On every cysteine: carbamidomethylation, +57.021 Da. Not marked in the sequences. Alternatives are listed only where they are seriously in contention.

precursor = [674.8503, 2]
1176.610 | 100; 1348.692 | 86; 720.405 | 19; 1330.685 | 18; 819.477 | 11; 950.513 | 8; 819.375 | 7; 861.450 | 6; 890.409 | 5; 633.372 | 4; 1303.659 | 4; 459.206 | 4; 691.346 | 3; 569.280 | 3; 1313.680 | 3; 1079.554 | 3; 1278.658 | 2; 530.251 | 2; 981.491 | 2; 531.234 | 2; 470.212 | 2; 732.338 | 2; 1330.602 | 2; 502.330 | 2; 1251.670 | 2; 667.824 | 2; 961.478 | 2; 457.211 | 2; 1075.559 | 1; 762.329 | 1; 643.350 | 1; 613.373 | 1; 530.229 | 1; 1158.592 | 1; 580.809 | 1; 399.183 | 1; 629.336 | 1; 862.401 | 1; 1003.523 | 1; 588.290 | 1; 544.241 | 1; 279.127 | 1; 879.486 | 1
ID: ATPEMVSMLK[hydroxyisobutyryl]R
Estimated probability: 0.90
Precursor mass error: -2.2 ppm; Intensity explained: 73%; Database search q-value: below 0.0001; Residues whose order the peaks leave open: A1-T2, L9-R11
Peak assignments:
1176.610 | 100 y_9; 1348.692 | 86 parent; 720.405 | 19 y_5; 1330.685 | 18 unknown; 819.477 | 11 y_6; 950.513 | 8 y_7; 819.375 | 7 unknown; 861.450 | 6 unknown; 890.409 | 5 unknown; 633.372 | 4 y_4; 1303.659 | 4 unknown; 459.206 | 4 unknown; 691.346 | 3 unknown; 569.280 | 3 unknown; 1313.680 | 3 unknown; 1079.554 | 3 y_8; 1278.658 | 2 unknown; 530.251 | 2 unknown; 981.491 | 2 unknown; 531.234 | 2 unknown; 470.212 | 2 unknown; 732.338 | 2 unknown; 1330.602 | 2 unknown; 502.330 | 2 y_3; 1251.670 | 2 unknown; 667.824 | 2 unknown; 961.478 | 2 unknown; 457.211 | 2 internal PEMV; 1075.559 | 1 unknown; 762.329 | 1 unknown; 643.350 | 1 unknown; 613.373 | 1 unknown; 530.229 | 1 b_5; 1158.592 | 1 y_9-H2O; 580.809 | 1 unknown; 399.183 | 1 b_4; 629.336 | 1 unknown; 862.401 | 1 unknown; 1003.523 | 1 unknown; 588.290 | 1 unknown; 544.241 | 1 internal PEMVS; 279.127 | 1 unknown; 879.486 | 1 unknown

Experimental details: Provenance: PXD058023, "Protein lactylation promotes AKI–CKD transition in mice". organism=Mus musculus. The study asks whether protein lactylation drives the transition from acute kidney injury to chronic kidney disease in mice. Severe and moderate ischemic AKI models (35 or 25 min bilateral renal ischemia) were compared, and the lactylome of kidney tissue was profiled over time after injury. Conditions of this sample: material: kidney. Protease used: trypsin. Acquired on timsTOF Pro. Multiply charged fragments may be listed at their singly charged m/z, since the data were charge-deconvoluted.